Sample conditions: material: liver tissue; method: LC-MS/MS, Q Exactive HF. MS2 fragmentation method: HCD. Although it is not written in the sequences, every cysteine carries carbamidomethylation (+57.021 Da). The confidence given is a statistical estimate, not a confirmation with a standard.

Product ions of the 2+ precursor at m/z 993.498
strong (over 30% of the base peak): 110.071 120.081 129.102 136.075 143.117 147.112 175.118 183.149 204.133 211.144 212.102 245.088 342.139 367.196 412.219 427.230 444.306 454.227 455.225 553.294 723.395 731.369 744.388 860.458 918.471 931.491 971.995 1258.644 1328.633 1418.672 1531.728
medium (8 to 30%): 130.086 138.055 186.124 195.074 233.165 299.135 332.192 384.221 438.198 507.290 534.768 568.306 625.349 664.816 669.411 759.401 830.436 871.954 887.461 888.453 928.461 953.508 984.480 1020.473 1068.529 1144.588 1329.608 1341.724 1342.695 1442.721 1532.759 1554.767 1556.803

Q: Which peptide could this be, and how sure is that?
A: (carb)-SGGPLLCNNVAHGIVSYGK
Confidence: 0.99

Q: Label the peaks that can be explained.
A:
- 1418.672: y13
- 129.102: y1-H2O
- 454.227: y4
- 342.139: b4
- 455.225: b5
- 147.112: y1
- 204.133: y2
- 931.491: y9
- 212.102: int(GGP)
- 367.196: y3
- 245.088: b3
- 723.395: y7
- 136.075: imm Y
- 553.294: y5
- 110.071: imm H
- 1258.644: y12
- 427.230: a5
- 183.149: int(PL-CO)
- 860.458: y8
- 211.144: int(PL)
- 1532.759: b15
- 984.480: p-H2O++
- 928.461: y18++
- 568.306: b6
- 186.124: y2-H2O
- 130.086: y1-NH3

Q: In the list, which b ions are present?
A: b3, b4, b5, b6 and b15.

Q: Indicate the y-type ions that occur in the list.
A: y1, y2, y3, y4, y5, y7, y8, y9, y12, y13 and y18.

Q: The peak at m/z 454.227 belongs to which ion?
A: Assignment for m/z 454.227: y4, i.e. the last 4 residues (SYGK), charge 1+.